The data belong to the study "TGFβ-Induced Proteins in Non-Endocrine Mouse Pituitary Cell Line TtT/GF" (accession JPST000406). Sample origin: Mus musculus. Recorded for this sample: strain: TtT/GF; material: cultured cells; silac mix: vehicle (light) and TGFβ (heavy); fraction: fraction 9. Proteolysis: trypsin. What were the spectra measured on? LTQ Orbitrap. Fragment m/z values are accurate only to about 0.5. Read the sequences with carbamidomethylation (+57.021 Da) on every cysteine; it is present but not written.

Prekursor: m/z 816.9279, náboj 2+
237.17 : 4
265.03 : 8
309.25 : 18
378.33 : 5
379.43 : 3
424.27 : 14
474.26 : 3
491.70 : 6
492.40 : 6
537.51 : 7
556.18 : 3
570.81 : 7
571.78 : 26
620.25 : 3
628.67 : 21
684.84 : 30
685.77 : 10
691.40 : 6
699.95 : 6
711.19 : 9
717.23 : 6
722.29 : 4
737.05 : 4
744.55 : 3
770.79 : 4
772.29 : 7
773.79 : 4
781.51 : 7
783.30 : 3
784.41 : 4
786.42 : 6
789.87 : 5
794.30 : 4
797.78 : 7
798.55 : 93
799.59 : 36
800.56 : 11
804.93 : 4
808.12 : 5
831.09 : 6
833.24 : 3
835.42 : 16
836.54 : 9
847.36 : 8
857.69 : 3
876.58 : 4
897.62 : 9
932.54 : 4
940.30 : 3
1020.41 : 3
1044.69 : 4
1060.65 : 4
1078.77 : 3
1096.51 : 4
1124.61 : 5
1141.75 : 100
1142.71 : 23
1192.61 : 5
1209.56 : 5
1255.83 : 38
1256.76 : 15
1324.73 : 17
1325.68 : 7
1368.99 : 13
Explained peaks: a2 (237.17), y2 (309.25), b3 (378.33), y3 (424.27), b4-H2O (474.26), b4 (492.40), y4 (537.51), y9^2 (571.78), y10^2 (628.67), y11^2 or y5 (684.84), y6-NH3 (781.51), y6 (798.55), y6+i (799.59), prec-H2O^2 (808.12), b7 (835.42), b7+i (836.54), y7 (897.62), b8-NH3 (932.54), y8 (1044.69), b9-H2O (1078.77), b9 (1096.51), y9-NH3 (1124.61), y9 (1141.75), y9+i (1142.71), b10-NH3 (1192.61), b10 (1209.56), y10 (1255.83), y10+i (1256.76), b11 (1324.73), b11+i (1325.68), y11 (1368.99)
Top candidate: TYINPFVNFLDQR[Label:13C(6)] (near certain)
Molecular formula: C70[13C]6H111N19O21 | Theoretical neutral mass: 1631.8403 Da | Mass error: +0.6 ppm | Share of listed intensity explained: 76% | Bond coverage: 9 of 12 | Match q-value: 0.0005 | Organism: Mus musculus